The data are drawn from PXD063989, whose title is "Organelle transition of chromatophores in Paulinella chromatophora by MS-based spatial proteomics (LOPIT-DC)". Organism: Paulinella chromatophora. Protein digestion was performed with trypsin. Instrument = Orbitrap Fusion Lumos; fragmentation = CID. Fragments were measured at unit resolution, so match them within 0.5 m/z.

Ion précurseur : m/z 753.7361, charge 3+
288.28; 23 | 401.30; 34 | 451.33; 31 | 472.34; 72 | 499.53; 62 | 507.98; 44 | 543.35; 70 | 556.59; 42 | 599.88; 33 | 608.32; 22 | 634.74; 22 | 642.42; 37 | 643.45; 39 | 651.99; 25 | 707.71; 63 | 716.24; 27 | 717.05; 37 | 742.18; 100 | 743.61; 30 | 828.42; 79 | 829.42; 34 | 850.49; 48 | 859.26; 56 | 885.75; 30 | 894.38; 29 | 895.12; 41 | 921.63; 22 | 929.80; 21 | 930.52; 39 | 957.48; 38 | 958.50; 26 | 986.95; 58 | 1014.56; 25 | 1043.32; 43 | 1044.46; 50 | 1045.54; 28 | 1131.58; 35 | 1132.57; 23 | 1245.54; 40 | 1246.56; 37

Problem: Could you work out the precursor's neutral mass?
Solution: M = (m/z − 1.00728) × 3 = 2258.186 Da.

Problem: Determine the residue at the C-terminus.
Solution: R, that is, arginine.

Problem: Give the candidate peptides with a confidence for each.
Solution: NK[TMT6plex]ENWLNSSEADVAALIR
Match probability: 99%

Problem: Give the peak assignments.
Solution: 288.28 (y2), 401.30 (y3), 451.33 (b5++), 472.34 (y4), 507.98 (b6++), 543.35 (y5), 608.32 (b8++), 642.42 (y6), 651.99 (b9++), 716.24 (b10++), 828.42 (y8), 829.42 (y8 13C), 859.26 (b13++), 894.38 (b14++ or y16++), 929.80 (b15++), 957.48 (y9), 958.50 (y9 13C), 986.95 (b16++), 1014.56 (b6), 1043.32 (b17++), 1044.46 (y10), 1045.54 (y10 13C), 1131.58 (y11), 1132.57 (y11 13C), 1245.54 (y12), 1246.56 (y12 13C)

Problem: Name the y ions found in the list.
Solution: y2, y3, y4, y5, y6, y8, y9, y10, y11 and y12.

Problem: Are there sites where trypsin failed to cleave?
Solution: 1 found, after K2.